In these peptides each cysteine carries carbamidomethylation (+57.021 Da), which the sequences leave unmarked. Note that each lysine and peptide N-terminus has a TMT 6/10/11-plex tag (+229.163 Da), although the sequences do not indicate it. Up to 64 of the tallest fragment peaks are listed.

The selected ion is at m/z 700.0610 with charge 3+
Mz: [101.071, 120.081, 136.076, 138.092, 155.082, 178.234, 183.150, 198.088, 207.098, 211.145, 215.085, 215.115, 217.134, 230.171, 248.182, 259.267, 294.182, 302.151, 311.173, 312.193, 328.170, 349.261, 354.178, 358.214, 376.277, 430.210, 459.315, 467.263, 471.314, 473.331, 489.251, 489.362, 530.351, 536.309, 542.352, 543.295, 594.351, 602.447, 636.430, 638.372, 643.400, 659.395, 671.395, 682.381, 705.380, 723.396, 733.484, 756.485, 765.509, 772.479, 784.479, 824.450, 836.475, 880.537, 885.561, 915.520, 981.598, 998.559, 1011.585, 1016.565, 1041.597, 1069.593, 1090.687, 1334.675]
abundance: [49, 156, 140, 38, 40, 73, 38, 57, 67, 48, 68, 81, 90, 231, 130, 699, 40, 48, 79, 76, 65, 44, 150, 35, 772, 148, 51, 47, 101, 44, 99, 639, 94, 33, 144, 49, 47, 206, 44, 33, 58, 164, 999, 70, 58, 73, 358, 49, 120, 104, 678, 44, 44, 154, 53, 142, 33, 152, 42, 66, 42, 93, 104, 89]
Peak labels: 136.076: immonium Y | 230.171: whole tag | 376.277: y1 | 471.314: b3 | 489.362: y2 | 542.352: b4 | 543.295: y12+++ | 602.447: y3 | 643.400: a5 | 671.395: b5 | 756.485: a6 | 765.509: y4 | 784.479: b6 | 880.537: y5 | 915.520: b7 | 998.559: b8-H2O | 1011.585: y6 | 1016.565: b8 | 1069.593: b9-H2O
Candidate: AGIAEIMTAMDYLIK (prob. 0.99)
PTMs: only the fixed ones
Precursor error: -0.4 ppm
Backbone bonds with an ion: 12 of 14
Species: Bacillus subtilis

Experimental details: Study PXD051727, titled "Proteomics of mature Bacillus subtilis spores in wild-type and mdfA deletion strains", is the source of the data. The analysed material came from Bacillus subtilis PY79. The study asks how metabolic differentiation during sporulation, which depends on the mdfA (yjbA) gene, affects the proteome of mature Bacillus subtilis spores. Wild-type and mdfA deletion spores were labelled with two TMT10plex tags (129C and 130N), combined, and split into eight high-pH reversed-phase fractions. Sample conditions: strain: PY79; material: mature spores; extract: high pH reversed-phase peptide fraction; fraction: 7. The enzyme used for digestion was trypsin. The peptides were measured on Orbitrap Fusion.